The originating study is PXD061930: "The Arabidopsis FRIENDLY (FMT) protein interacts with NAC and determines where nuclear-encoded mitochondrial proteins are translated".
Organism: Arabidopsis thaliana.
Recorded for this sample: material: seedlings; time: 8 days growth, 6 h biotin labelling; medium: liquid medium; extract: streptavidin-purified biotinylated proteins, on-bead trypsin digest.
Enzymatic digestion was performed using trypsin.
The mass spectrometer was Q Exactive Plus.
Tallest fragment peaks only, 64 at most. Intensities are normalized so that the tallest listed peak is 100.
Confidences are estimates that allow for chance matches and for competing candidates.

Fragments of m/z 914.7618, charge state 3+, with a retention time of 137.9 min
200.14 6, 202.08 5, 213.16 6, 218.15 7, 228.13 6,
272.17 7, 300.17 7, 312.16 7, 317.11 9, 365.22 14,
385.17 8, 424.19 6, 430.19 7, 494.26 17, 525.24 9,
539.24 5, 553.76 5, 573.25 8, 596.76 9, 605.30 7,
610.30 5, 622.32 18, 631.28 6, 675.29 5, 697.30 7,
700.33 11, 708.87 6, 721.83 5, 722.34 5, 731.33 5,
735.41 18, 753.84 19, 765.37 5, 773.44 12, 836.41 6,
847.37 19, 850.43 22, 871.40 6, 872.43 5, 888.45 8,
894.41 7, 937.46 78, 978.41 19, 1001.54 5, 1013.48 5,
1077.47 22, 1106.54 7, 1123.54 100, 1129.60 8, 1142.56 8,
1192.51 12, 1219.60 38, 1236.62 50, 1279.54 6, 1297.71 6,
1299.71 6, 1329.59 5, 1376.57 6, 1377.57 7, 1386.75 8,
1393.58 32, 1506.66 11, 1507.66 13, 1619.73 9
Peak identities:
- 200.14: y2-H2O
- 202.08: SN internal
- 218.15: y2
- 228.13: NI internal
- 272.17: LW-CO internal
- 300.17: LW internal
- 317.11: DSN internal
- 365.22: y3
- 424.19: b7++
- 430.19: DSNI internal
- 494.26: y4
- 539.24: b9++
- 553.76: y9-NH3++
- 596.76: b10++
- 605.30: y5-NH3
- 610.30: y10-NH3++
- 622.32: y5
- 697.30: b12++
- 700.33: b6
- 735.41: y6
- 753.84: b13++
- 847.37: b7
- 850.43: y7
- 894.41: b15-H2O++
- 937.46: y8
- 978.41: b8
- 1013.48: y17-NH3++
- 1077.47: b9
- 1123.54: y9
- 1192.51: b10
- 1219.60: y10-NH3
- 1236.62: y10
- 1279.54: b11
- 1393.58: b12
- 1506.66: b13
- 1507.66: b13 isotope
- 1619.73: b14
Peptide call: KSFSSYM[Oxidation]MVDSNILWSDIQEFAK
P(correct): 99%
Mods: oxidation on M7 | Monoisotopic mass: 2741.2717 Da | Precursor error: -3.0 ppm | Matched intensity: 78% | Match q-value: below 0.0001 | Measured neutral mass: 2741.264 Da
Another precursor seems to contribute: DTILSGLQIDPFSGPLR, charge 2, m/z 915.00; its peaks: y7 773.44, y8 888.45, y9 1001.54, y10 1129.60, y12 1299.71, y13 1386.75